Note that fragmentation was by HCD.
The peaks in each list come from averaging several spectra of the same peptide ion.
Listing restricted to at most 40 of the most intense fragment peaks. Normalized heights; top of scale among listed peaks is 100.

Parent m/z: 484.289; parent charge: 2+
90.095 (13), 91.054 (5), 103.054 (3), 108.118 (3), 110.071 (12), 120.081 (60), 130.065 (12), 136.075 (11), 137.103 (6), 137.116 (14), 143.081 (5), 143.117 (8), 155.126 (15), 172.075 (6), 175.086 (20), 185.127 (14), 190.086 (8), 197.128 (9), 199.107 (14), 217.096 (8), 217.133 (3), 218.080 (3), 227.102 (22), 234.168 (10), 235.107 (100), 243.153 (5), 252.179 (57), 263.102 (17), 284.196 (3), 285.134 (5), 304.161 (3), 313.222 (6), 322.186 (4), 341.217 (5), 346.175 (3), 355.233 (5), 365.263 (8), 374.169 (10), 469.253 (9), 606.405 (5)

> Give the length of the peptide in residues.
Peptide length = 9 residues.

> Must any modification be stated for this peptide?
Yes, modified as follows: a heavy SILAC label on K9.

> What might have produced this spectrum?
DFVAAVLPK(+8.01)
P(correct): 0.99

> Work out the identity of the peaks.
a2 at 235.107, imm F at 120.081, y2 at 252.179, b2 at 263.102, y1 at 155.126, y1-H2O at 137.116, y2-H2O at 234.168, y3 at 365.263, int. AA at 143.081, y6 at 606.405, int. AAVL at 355.233, int. VAAV at 341.217, int. AVL at 284.196